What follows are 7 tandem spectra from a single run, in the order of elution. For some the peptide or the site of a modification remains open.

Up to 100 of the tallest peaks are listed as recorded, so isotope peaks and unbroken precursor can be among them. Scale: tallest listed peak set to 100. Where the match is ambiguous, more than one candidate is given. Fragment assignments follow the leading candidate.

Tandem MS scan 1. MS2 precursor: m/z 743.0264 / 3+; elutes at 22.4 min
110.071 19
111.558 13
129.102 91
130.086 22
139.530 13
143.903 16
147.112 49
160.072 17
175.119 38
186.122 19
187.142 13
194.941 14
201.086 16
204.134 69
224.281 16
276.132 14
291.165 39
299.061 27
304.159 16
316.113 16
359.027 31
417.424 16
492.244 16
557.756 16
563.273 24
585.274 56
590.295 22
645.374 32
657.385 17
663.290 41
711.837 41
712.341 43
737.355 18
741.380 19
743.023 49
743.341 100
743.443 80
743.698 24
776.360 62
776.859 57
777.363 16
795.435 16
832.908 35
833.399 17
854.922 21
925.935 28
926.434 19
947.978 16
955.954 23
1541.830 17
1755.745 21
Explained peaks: 147.112 [y1 +K], 204.134 [y2 +G], 291.165 [y3 +S], 492.244 [y5 +NS], 563.273 [y6 +A], 711.837 [b12^2+], 776.360 [b13^2+ +E], 832.908 [b14^2+ +I], 129.102 [y1-H2O], 130.086 [y1-NH3], 186.122 [y2-H2O], 737.355 [precursor-NH3^3+], 743.023 [precursor^3+], 712.341 [b12^2+ 13C], 776.859 [b13^2+ 13C], 777.363 [b13^2+ 13C2]
Leading candidate: RQAQQERDELAD[Dehydrated]EIANSSGK (0.15); alternatively RQAQQERD[Dehydrated]ELADEIANSSGK (0.15); alternatively something unlisted (0.70)
Too few site-determining ions to place the modification firmly.

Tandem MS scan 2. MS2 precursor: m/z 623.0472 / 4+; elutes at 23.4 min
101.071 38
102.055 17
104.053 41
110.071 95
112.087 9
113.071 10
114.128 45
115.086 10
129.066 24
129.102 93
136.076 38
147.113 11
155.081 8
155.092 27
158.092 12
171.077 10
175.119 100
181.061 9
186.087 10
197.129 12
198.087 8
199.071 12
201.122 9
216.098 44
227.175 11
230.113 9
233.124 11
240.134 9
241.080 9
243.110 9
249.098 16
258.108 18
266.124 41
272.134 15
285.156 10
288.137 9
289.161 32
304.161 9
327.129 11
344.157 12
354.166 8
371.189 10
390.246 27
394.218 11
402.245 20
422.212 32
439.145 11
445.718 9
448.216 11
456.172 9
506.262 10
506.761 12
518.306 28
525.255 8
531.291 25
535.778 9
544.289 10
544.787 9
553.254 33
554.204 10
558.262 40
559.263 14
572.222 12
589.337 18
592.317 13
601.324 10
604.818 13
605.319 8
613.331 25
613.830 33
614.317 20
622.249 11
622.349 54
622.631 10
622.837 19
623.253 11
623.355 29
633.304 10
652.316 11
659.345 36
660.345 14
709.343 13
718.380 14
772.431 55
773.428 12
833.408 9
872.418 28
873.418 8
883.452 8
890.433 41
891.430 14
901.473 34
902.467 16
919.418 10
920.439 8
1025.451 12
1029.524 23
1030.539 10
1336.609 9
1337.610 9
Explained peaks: 175.119 [y1 +R], 390.246 [y3 +SK], 518.306 [y4 +Q], 589.337 [y5 +A], 718.380 [y6 +E], 240.134 [y6^3+], 833.408 [y7 +D], 890.433 [y8 +G], 445.718 [y8^2+], 1336.609 [y12], 919.418 [y17^2+], 266.124 [b2 +HQ], 422.212 [b4 +GV], 553.254 [b5 +M], 652.316 [b6 +V], 709.343 [b7 +G], 1025.451 [b10 +MGQ], 1337.610 [b13 +KD[Dehydrated]S], 158.092 [y1-NH3], 872.418 [y8-H2O], 249.098 [b2-NH3], 394.218 [a4], 525.255 [a5], 285.156 [internal QGV], 288.137 [internal GVM], 101.071 [imm(Q)], 102.055 [imm(E)], 104.053 [imm(M)], 110.071 [imm(H)], 112.087 [imm(R-NH3)], 136.076 [imm(Y)], 873.418 [y8-H2O 13C], 891.430 [y8 13C]
Leading candidate: HQGVMVGMGQKD[Dehydrated]SYVGDEAQSKR (0.65); alternatively HQGVMVGMGQKDS[Dehydrated]YVGDEAQSKR (0.25); alternatively something unlisted (0.10)
Too few site-determining ions to place the modification firmly.

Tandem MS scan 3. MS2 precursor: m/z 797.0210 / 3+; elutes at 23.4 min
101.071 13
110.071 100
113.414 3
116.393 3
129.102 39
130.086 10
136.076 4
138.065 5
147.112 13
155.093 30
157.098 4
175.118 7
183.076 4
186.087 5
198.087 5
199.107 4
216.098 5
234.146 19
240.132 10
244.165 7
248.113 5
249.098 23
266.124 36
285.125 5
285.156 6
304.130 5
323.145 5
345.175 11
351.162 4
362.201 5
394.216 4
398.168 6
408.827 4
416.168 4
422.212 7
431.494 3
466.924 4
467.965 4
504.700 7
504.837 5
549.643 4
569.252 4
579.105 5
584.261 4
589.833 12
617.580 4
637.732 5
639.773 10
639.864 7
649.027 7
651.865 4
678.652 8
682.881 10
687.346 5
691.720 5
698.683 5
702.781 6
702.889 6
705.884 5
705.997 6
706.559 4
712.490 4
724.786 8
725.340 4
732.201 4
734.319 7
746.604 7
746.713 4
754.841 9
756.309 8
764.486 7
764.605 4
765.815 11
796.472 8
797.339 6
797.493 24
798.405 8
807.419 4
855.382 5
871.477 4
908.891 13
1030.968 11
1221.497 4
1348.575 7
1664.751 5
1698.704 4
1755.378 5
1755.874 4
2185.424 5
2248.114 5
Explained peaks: 147.112 [y1 +K], 234.146 [y2 +S], 362.201 [y3 +Q], 584.261 [y5 +E[Cation:Na]A], 756.309 [y7 +GD], 855.382 [y8 +V], 1348.575 [y12], 266.124 [b2 +HQ], 323.145 [b3 +G], 422.212 [b4 +V], 569.252 [b5 +M[Oxidation]], 285.125 [b5^2+], 725.340 [b7 +VG], 129.102 [y1-H2O], 130.086 [y1-NH3], 345.175 [y3-NH3], 248.113 [b2-H2O], 249.098 [b2-NH3], 394.216 [a4], 285.156 [internal QGV], 304.130 [internal GVM[Oxidation]], 101.071 [imm(Q)], 110.071 [imm(H)], 136.076 [imm(Y)]
Leading candidate: HQGVM[Oxidation]VGMGQKDSYVGDEAQSK plus a sodium ion in place of a proton (+21.982 Da), site not determined (0.90)

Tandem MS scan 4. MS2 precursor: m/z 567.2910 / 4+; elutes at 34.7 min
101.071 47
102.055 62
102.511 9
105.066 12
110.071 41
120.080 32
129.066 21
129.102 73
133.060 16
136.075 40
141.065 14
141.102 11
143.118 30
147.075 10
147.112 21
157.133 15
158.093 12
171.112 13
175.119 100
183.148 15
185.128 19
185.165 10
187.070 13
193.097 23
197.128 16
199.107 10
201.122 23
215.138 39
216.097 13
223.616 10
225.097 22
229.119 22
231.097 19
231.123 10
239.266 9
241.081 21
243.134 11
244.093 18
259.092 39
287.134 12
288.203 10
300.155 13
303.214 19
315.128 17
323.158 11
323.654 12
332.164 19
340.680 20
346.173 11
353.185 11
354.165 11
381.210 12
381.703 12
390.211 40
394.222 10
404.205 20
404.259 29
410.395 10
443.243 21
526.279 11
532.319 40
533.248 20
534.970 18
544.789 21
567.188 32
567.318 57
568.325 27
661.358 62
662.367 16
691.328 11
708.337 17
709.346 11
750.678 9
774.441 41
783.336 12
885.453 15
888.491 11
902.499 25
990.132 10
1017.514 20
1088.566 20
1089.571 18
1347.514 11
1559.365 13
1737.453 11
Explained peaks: 175.119 [y1 +R], 303.214 [y2 +K], 404.259 [y3 +T], 532.319 [y4 +Q], 661.358 [y5 +E], 774.441 [y6 +L], 902.499 [y7 +Q], 1017.514 [y8 +D], 1088.566 [y9 +A], 544.789 [y9^2+], 394.222 [b3 +QKH], 708.337 [b6 +S[Formyl]QA], 404.205 [b7^2+ +V], 533.248 [b9^2+ +EE], 158.093 [y1-NH3], 443.243 [y7-NH3^2+], 120.080 [b2-H2O^2+], 101.071 [a1], 300.155 [internal AVE], 315.128 [internal S[Formyl]QA], 102.055 [imm(E)], 110.071 [imm(H)], 662.367 [y5 13C], 709.346 [b6 13C], 1089.571 [y9 13C]
Leading candidate: QKHS[Formyl]QAVEELADQLEQTKR (0.55); alternatively [Formyl]-QKHSQAVEELADQLEQTKR (0.25); alternatively something unlisted (0.20)
Too few site-determining ions to place the modification firmly.

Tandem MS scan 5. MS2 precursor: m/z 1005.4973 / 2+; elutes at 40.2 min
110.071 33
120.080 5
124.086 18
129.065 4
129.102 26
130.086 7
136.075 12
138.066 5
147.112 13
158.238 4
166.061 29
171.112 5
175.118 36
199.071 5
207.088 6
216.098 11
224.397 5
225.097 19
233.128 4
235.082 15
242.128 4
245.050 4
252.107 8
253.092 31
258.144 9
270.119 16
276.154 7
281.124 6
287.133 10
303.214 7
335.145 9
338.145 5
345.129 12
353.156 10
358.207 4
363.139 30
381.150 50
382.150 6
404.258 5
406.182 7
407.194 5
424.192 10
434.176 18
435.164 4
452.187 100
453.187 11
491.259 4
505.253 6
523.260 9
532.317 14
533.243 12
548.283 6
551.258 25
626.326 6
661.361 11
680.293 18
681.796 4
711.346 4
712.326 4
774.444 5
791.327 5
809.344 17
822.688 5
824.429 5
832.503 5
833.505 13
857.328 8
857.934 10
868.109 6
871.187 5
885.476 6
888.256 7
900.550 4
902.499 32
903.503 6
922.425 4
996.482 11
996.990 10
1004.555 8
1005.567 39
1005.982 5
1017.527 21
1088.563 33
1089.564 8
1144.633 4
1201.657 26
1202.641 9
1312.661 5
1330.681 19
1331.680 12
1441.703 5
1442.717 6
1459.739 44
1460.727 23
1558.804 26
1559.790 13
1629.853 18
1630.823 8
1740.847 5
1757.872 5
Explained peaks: 175.118 [y1 +R], 303.214 [y2 +K], 404.258 [y3 +T], 532.317 [y4 +Q], 661.361 [y5 +E], 774.444 [y6 +L], 902.499 [y7 +Q], 1017.527 [y8 +D], 1088.563 [y9 +A], 1201.657 [y10 +L], 1330.681 [y11 +E], 1459.739 [y12 +E], 1558.804 [y13 +V], 1629.853 [y14 +A], 1757.872 [y15 +Q], 166.061 [b1 +[Formyl]-H], 253.092 [b2 +S], 381.150 [b3 +Q], 452.187 [b4 +A], 551.258 [b5 +V], 680.293 [b6 +E], 809.344 [b7 +E], 922.425 [b8 +L], 885.476 [y7-NH3], 1312.661 [y11-H2O], 1441.703 [y12-H2O], 1442.717 [y12-NH3], 1740.847 [y15-NH3], 235.082 [b2-H2O], 363.139 [b3-H2O], 434.176 [b4-H2O], 435.164 [b4-NH3], 533.243 [b5-H2O], 791.327 [b7-H2O], 138.066 [a1], 225.097 [a2], 353.156 [a3], 424.192 [a4], 523.260 [a5], 996.482 [precursor-H2O^2+], 171.112 [internal AV], 216.098 [internal SQ], 287.133 [internal SQA], 358.207 [internal QTK], 110.071 [imm(H)], 382.150 [b3 13C], 453.187 [b4 13C], 903.503 [y7 13C], 996.990 [precursor-H2O^2+ 13C], 1089.564 [y9 13C], 1331.680 [y11 13C]
Leading candidate: [Formyl]-HSQAVEELADQLEQTKR (0.90)

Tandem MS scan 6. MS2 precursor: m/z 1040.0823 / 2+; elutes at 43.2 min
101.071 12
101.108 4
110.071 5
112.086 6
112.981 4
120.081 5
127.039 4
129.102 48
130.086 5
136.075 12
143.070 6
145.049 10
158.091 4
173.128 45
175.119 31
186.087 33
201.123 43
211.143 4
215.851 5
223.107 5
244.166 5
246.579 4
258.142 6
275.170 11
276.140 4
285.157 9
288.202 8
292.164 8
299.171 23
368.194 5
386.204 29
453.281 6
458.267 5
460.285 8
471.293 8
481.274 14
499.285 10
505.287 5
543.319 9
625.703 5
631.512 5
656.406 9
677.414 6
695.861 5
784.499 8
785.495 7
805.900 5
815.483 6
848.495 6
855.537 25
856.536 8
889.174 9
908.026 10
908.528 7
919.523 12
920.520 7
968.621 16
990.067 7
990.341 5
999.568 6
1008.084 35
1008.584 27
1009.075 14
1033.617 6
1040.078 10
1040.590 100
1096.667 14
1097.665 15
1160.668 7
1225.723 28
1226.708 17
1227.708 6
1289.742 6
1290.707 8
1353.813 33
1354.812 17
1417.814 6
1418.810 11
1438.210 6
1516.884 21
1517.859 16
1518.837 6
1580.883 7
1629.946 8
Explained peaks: 175.119 [y1 +R], 288.202 [y2 +L], 460.285 [y4 +AT], 848.495 [y7 +KLM[Oxidation]], 919.523 [y8 +A], 1160.668 [y10 +QL], 1289.742 [y11 +E], 1417.814 [y12 +K], 1580.883 [y13 +Y], 201.123 [b2 +TV], 258.142 [b3 +G], 386.204 [b4 +Q], 499.285 [b5 +L], 158.091 [y1-NH3], 543.319 [y5-CH4SO], 656.406 [y6-CH4SO], 784.499 [y7-CH4SO], 855.537 [y8-CH4SO], 968.621 [y9-CH4SO], 1225.723 [y11-CH4SO], 1353.813 [y12-CH4SO], 1516.884 [y13-CH4SO], 368.194 [b4-H2O], 481.274 [b5-H2O], 173.128 [a2], 471.293 [a5], 1008.084 [precursor-CH4SO^2+], 1040.078 [precursor^2+], 285.157 [internal VGQ], 299.171 [internal GQL], 101.071 [imm(Q)], 101.108 [imm(K)], 112.086 [imm(R-NH3)], 136.075 [imm(Y)], 856.536 [y8-CH4SO 13C], 920.520 [y8 13C], 1008.584 [precursor-CH4SO^2+ 13C], 1354.812 [y12-CH4SO 13C]
Leading candidate: TVGQLYKEQLAKLM[Oxidation]ATLR (0.85); alternatively something unlisted (0.15)

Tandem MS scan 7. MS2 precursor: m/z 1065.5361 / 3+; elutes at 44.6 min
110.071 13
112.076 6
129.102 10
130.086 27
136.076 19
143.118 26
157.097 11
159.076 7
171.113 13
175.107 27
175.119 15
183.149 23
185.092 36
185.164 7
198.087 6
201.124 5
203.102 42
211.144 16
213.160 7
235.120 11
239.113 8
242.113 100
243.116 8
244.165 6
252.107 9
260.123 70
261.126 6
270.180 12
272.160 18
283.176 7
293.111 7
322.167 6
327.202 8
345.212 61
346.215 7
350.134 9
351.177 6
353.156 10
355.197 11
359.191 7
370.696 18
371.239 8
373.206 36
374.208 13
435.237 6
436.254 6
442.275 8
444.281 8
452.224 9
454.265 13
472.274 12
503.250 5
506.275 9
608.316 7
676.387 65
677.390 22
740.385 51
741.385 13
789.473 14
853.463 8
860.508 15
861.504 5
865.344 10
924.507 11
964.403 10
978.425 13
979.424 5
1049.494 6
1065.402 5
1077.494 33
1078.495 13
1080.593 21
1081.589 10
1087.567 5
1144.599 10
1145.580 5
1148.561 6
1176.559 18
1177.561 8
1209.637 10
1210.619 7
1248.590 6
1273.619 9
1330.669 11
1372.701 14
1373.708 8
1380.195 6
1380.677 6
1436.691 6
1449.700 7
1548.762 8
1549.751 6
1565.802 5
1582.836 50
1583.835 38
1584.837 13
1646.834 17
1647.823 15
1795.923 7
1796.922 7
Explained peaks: 175.119 [y1 +R], 435.237 [y3 +IM[Oxidation]], 506.275 [y4 +A], 322.167 [y5^2+ +H], 740.385 [y6 +P], 370.696 [y6^2+], 853.463 [y7 +L], 924.507 [y8 +A], 1087.567 [y9 +Y], 1144.599 [y10 +G], 1273.619 [y11 +E], 1436.691 [y12 +Y], 1646.834 [y14 +PI], 203.102 [b2 +TT], 260.123 [b3 +G], 373.206 [b4 +I], 472.274 [b5 +V], 1449.700 [b15], 1548.762 [b16 +V], 1380.677 [b27^2+], 371.239 [y3-CH4SO], 442.275 [y4-CH4SO], 676.387 [y6-CH4SO], 789.473 [y7-CH4SO], 860.508 [y8-CH4SO], 1080.593 [y10-CH4SO], 1209.637 [y11-CH4SO], 1372.701 [y12-CH4SO], 1582.836 [y14-CH4SO], 1176.559 [y21-NH3^2+], 1248.590 [y23-NH3^2+], 185.092 [b2-H2O], 242.113 [b3-H2O], 355.197 [b4-H2O], 454.265 [b5-H2O], 175.107 [a2], 345.212 [a4], 444.281 [a5], 129.102 [internal GV-CO], 143.118 [internal GI-CO], 157.097 [internal GV], 159.076 [internal TG], 171.113 [internal GI], 183.149 [internal PI-CO], 185.164 [internal IV-CO], 201.124 [internal VT], 211.144 [internal PI], 213.160 [internal IV], 235.120 [internal PH], 239.113 [internal TH], 252.107 [internal HN], 261.126 [internal IM[Oxidation]], 270.180 [internal GIV], 272.160 [internal TGI], 293.111 [internal YE], 350.134 [internal YEG], 351.177 [internal HNV], 353.156 [internal THN], 374.208 [internal PIY], 452.224 [internal VTHN], 503.250 [internal PIYE], 110.071 [imm(H)], 136.076 [imm(Y)], 243.116 [b3-H2O 13C], 346.215 [a4 13C], 677.390 [y6-CH4SO 13C], 741.385 [y6 13C], 861.504 [y8-CH4SO 13C], 1081.589 [y10-CH4SO 13C], 1373.708 [y12-CH4SO 13C], 1583.835 [y14-CH4SO 13C], 1584.837 [y14-CH4SO 13C2]
Leading candidate: TTGIVLD[Dehydrated]SGDGVTHNVPIYEGYALPHAIM[Oxidation]R (0.30); alternatively TTGIVLDSGD[Dehydrated]GVTHNVPIYEGYALPHAIM[Oxidation]R (0.30); alternatively TTGIVLDS[Dehydrated]GDGVTHNVPIYEGYALPHAIM[Oxidation]R (0.10); alternatively TTGIVLDSGDGVT[Dehydrated]HNVPIYEGYALPHAIM[Oxidation]R (0.10); alternatively something unlisted (0.20)
Too few site-determining ions to place the modification firmly.

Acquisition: Taxonomy: Mus musculus. Neonatal mouse cardiomyocyte lysates were immunoprecipitated with an anti-NLRC5 antibody or control IgG to identify NLRC5-interacting proteins. Runs appear to come from two cell conditions, likely a negative control and NLRC5 overexpression. Lysates immunoprecipitated with anti-NLRC5 or rabbit IgG on protein A/G magnetic beads, SDS-PAGE, digestion; nanoLC C18 60 min gradient on Easy nLC 1200, data-dependent acquisition on Q Exactive HF. The proteins were cleaved with trypsin. The instrument was Q Exactive HF, and the fragmentation method was HCD.